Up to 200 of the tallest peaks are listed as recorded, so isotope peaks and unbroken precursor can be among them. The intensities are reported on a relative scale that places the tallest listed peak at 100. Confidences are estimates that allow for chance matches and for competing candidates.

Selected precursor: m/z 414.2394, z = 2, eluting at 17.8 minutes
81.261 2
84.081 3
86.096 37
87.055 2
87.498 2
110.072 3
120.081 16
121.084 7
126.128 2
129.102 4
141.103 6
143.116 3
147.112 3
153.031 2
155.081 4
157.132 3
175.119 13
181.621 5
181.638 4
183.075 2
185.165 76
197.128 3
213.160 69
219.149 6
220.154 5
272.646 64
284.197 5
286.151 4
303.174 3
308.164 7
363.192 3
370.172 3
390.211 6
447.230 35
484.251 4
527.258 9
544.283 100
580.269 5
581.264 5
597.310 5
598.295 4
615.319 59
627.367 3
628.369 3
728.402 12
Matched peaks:
ion	m/z
y5	544.283
a2	185.165
b2	213.160
y5²⁺	272.646
y6	615.319
L/I immonium	86.096
y4	447.230
y1	175.119
y7	728.402
y5-NH3	527.258
y6²⁺	308.164
y3	390.211
y6-H2O	597.310
b3	284.197
y6-NH3	598.295
y2-NH3	286.151
PG internal	155.081
PGSQ internal	370.172
y2	303.174
Possible peptides: {"VLAPGSQR": "fairly high", "VIAPGSQR": "very low"}
These differ only by I and L, which have the same mass.
Modified residues: none
Precursor error: -2.2 ppm
Matched intensity: 83%
Measured neutral mass: 826.464 Da
Order taken from the database: none

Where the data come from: Biological source: Arabidopsis thaliana. Conditions of this sample: genotype: DCS2 overexpression (YFP tag); treatment: immunoprecipitation bait DCS2 (YFP tag). The protease here was trypsin. Tandem mass spectra were obtained on Orbitrap Fusion by means of HCD fragmentation.